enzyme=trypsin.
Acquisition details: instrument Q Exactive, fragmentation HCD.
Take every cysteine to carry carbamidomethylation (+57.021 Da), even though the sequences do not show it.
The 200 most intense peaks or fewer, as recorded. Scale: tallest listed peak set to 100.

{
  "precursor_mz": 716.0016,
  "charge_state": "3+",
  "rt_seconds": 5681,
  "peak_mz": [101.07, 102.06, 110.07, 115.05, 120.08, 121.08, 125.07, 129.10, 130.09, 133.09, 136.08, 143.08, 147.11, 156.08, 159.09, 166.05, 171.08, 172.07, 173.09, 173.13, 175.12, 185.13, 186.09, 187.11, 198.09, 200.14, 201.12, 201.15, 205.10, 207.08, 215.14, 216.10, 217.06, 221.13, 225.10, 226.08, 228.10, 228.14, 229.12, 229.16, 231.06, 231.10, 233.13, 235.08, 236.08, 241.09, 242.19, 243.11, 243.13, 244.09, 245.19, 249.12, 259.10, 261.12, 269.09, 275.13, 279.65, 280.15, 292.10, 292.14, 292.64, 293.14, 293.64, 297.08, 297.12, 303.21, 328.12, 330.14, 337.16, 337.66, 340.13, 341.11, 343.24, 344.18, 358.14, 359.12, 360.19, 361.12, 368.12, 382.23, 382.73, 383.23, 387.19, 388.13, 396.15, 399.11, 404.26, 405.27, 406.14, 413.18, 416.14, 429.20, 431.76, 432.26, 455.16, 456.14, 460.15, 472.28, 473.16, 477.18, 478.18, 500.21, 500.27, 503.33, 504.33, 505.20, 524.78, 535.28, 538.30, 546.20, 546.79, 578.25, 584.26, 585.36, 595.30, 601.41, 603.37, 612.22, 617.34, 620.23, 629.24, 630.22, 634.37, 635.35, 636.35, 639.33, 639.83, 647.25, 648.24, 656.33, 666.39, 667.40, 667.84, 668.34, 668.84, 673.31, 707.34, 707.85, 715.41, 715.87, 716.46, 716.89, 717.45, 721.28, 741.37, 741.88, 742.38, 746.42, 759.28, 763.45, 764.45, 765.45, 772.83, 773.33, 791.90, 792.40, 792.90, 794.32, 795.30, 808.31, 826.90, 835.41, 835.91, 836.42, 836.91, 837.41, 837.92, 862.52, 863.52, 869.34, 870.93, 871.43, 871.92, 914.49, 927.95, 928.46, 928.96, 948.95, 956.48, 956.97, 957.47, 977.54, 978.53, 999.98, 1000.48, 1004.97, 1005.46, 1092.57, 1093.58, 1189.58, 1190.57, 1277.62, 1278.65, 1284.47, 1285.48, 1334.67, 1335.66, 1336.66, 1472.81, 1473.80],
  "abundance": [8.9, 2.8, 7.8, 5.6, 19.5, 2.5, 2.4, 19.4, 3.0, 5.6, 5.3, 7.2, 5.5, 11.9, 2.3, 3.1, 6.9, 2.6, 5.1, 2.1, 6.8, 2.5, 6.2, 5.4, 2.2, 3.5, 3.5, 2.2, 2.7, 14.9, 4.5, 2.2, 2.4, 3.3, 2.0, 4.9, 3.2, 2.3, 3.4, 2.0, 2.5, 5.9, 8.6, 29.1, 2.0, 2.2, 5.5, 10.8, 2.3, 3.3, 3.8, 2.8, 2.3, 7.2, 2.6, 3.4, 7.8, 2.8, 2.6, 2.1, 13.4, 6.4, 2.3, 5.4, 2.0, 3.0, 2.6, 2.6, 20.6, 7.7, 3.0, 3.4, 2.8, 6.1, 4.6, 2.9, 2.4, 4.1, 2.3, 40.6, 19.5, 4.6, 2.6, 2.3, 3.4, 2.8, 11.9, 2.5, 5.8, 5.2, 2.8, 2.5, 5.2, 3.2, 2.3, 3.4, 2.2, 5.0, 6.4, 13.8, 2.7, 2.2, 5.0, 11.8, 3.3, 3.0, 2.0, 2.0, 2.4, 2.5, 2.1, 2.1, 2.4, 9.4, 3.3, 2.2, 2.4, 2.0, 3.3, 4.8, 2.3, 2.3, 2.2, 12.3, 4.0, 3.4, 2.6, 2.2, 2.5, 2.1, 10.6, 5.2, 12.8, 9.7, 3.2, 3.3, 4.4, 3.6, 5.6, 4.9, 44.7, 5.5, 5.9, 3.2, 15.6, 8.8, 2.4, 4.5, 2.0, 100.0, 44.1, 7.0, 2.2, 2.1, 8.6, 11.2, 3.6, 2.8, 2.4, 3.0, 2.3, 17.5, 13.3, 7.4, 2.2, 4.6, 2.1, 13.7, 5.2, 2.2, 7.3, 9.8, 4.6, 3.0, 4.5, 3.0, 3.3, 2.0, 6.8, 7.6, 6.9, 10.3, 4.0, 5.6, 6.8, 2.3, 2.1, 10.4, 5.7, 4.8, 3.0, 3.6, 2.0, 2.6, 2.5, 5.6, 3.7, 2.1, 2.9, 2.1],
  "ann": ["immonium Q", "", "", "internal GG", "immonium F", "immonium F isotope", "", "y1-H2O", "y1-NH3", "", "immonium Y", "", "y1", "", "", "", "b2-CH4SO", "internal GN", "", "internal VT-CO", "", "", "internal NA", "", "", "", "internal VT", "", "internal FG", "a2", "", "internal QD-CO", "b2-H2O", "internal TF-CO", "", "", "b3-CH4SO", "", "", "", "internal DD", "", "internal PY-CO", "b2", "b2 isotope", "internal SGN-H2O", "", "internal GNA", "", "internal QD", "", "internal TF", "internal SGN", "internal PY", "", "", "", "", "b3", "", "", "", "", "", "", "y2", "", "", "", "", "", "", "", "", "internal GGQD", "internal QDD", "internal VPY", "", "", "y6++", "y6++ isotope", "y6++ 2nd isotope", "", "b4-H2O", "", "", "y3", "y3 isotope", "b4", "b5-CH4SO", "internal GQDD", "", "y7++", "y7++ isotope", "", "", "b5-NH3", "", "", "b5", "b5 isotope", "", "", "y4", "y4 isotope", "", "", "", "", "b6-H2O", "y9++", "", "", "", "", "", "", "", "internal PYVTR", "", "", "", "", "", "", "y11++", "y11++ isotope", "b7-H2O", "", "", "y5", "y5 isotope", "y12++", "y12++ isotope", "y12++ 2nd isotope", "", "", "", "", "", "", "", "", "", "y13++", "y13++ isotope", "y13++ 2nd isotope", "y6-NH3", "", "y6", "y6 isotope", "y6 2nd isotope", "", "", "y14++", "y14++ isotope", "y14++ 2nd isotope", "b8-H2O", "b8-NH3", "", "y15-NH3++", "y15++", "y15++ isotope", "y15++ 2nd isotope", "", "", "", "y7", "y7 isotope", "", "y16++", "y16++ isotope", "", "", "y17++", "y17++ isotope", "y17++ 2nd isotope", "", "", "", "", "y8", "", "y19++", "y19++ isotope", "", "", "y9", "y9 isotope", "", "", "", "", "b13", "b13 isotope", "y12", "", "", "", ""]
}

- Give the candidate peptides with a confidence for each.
  M[Oxidation]SGNASTFGGQDDVPYVTRK (99%)

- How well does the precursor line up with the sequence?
  Expected m/z 716.0005; deviation +1.5 ppm.

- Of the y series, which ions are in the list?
  y1, y2, y3, y4, y5, y6, y7, y8, y9, y11, y12, y13, y14, y15, y16, y17 and y19.